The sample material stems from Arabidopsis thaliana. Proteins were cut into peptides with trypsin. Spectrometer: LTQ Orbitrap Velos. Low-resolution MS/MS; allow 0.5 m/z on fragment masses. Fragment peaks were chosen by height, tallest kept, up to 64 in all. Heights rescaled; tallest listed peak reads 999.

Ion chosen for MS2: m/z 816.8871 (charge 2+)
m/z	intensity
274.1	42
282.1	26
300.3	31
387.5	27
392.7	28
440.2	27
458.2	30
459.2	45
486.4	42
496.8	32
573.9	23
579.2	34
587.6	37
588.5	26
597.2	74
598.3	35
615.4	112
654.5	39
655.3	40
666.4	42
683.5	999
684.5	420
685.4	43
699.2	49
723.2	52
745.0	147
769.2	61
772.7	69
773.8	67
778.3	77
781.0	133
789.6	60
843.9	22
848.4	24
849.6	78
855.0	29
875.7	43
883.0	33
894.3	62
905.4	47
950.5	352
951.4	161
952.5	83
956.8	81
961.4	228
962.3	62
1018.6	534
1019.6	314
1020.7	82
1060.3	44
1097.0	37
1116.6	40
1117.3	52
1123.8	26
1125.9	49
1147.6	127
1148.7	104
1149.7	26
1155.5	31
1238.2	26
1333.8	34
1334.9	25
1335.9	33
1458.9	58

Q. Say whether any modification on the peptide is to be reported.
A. No, none to report.

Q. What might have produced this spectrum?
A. PDSWEGYDPAQLVR, probability 0.99

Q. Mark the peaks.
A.
  274.1 y2
  282.1 b3-H2O
  300.3 b3
  387.5 y3
  458.2 a4
  486.4 b4
  597.2 b5-H2O
  598.3 b5-H2O iso1
  615.4 b5
  654.5 b6-H2O
  666.4 y6-NH3
  683.5 y6
  684.5 y6 iso1
  950.5 b8
  951.4 b8 iso1
  961.4 y8
  962.3 y8 iso1
  1018.6 y9
  1019.6 y9 iso1
  1147.6 y10
  1148.7 y10 iso1
  1333.8 y11
  1334.9 y11 iso1
  1458.9 b13

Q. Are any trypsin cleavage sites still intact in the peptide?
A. No missed cleavages.

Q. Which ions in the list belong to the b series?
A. b3, b4, b5, b8 and b13.